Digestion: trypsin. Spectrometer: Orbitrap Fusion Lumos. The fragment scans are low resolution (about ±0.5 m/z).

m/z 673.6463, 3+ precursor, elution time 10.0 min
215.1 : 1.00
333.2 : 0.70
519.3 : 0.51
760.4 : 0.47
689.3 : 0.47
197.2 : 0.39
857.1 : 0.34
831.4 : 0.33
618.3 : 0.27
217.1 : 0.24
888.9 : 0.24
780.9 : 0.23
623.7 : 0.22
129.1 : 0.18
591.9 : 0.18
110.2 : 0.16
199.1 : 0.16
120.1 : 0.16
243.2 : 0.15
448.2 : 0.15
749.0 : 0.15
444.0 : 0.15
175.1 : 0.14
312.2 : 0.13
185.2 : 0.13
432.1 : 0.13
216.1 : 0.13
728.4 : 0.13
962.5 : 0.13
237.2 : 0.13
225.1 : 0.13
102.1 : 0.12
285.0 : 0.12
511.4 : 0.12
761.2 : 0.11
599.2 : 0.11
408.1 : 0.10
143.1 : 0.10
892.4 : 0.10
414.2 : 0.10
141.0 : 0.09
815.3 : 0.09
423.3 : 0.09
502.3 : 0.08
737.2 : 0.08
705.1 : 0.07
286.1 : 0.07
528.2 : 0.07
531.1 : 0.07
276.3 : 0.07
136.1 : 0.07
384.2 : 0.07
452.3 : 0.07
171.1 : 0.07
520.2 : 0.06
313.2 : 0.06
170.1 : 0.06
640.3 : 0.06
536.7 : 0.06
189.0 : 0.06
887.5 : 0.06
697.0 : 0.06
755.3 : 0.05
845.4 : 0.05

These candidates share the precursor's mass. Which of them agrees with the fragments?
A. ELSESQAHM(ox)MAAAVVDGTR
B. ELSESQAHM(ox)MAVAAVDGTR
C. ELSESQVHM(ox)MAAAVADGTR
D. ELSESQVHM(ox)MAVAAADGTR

C
Matched ions (b and y): 9 for A, 11 for B, 16 for C and 14 for D.

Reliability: high, 85%
Close rivals: ELSESQVHMM(ox)AAAVADGTR - very low, 10%
Marked peaks (first sequence):
102.1  a1
110.2  imm H
175.1  y1
215.1  a2
225.1  b2-H2O
243.2  b2
276.3  y2
312.2  b3-H2O
333.2  y3
448.2  y4
519.3  y5
528.2  b5-H2O
618.3  y6
623.7  y12++
689.3  y7
728.4  y14-H2O++
737.2  y14++
755.3  b7-H2O
760.4  y8
761.2  y8 isotope
780.9  y15++
831.4  y9
845.4  y16++
888.9  y17++
892.4  b8-H2O
962.5  y10